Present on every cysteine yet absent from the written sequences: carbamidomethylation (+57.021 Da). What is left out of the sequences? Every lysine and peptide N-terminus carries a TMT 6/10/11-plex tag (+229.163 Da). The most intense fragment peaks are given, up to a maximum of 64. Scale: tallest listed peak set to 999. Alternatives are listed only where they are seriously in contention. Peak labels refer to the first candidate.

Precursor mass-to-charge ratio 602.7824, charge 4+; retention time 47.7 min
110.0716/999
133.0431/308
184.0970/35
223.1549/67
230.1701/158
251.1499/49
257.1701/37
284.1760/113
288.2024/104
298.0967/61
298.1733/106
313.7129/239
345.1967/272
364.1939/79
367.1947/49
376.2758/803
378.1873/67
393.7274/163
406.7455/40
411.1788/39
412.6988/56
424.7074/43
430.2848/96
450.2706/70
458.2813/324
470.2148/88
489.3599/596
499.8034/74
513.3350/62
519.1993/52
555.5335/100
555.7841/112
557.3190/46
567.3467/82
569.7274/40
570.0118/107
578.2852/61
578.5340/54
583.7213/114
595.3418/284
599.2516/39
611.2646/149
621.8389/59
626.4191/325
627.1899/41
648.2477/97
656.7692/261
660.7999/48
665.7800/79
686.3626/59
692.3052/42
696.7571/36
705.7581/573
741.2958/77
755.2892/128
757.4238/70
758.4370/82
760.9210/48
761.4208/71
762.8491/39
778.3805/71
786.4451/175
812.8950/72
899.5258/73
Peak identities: 376.2758 = y1 +K | 489.3599 = y2 +I | 626.4191 = y3 +H | 313.7129 = y3^2+ | 786.4451 = y4 +C | 393.7274 = y4^2+ | 899.5258 = y5 +L | 450.2706 = y5^2+ | 499.8034 = y6^2+ +V | 557.3190 = y7^2+ +D | 621.8389 = y8^2+ +E | 686.3626 = y9^2+ +E | 345.1967 = b1 +D | 458.2813 = b2 +I | 595.3418 = b3 +H | 298.1733 = b3^2+ | 378.1873 = b4^2+ +C | 519.1993 = b6^2+ +S[Phospho]D | 583.7213 = b7^2+ +E | 648.2477 = b8^2+ +E | 705.7581 = b9^2+ +D | 755.2892 = b10^2+ +V | 778.3805 = y11-98^2+ | 412.6988 = b5-98^2+ | 470.2148 = b6-98^2+ | 599.2516 = b8-98^2+ | 656.7692 = b9-98^2+ | 696.7571 = b9-18^2+ | 762.8491 = b11-98^2+ | 430.2848 = a2 | 567.3467 = a3 | 578.2852 = precursor-98^4+ | 223.1549 = internal IH-28 | 251.1499 = internal IH | 298.0967 = internal HC | 411.1788 = internal IHC | 110.0716 = imm(H) | 133.0431 = imm(C(cam)) | 230.1701 = tag ion | 578.5340 = precursor-98^4+ isotope
Candidate: DIHCS[Phospho]DEEDVLCHIK
Match probability: 0.99
Modified residues: phosphorylation on S5 | Chemical formula: C92[13C]8H161N24[15N]2O36PS2 | Calculated mass: 2407.0955 Da | Bond coverage: 13 of 14 | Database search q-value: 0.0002 | Observed mass: 2407.100 Da

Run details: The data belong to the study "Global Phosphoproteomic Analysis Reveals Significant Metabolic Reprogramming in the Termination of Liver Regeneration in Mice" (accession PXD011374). The analysed material came from Mus musculus. For digestion, trypsin was used. Measured on Q Exactive Plus (HCD).